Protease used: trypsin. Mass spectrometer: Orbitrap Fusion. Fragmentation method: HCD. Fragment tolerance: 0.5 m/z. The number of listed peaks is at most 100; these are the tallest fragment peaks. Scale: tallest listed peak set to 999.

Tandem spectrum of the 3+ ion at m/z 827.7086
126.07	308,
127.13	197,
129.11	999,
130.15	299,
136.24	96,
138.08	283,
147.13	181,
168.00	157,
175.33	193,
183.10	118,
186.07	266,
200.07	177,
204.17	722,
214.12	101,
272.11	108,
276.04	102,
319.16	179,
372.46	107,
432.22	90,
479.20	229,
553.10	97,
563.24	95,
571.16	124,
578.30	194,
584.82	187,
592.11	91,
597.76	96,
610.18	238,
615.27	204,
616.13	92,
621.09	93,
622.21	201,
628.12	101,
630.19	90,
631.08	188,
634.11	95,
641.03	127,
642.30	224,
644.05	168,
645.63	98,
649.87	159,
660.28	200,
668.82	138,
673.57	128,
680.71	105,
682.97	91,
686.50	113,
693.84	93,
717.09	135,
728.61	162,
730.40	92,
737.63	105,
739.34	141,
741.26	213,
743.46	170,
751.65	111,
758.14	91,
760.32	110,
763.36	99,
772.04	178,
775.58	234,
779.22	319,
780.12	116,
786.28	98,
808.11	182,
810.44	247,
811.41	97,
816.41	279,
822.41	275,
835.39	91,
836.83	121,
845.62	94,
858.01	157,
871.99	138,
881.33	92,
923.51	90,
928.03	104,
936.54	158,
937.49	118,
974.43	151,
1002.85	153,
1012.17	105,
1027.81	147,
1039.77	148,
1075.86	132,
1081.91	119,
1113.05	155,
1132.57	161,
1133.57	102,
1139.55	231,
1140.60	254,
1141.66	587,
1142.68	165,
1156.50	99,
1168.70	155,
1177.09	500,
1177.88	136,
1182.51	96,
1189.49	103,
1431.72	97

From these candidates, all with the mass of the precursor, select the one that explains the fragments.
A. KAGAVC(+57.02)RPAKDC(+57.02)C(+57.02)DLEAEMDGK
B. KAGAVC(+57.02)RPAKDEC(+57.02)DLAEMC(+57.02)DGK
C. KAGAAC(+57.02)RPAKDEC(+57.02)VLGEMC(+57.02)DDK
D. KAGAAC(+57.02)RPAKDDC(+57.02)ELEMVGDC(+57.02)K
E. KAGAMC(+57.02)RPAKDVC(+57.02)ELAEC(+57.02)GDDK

(B)
Looking at matched b and y ions, we get 20 for A, 27 for B, 9 for C, 11 for D and 9 for E.

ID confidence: 99%
Ions assigned: {"147.13": "y1", "204.17": "y2", "319.16": "y3", "479.20": "y4", "610.18": "y5", "739.34": "y6", "810.44": "y7", "923.51": "y8", "1113.05": "y19 2+", "1141.66": "y20 2+", "1177.09": "y21 2+", "200.07": "b2", "214.12": "b5 2+", "743.46": "b7", "372.46": "b7 2+", "1039.77": "b10", "642.30": "b12 2+", "871.99": "b16 2+", "936.54": "b17 2+", "1081.91": "b19 2+", "1139.55": "b20 2+", "183.10": "b2-NH3", "129.11": "b3 2+ or y1-H2O", "811.41": "y7 isotope"}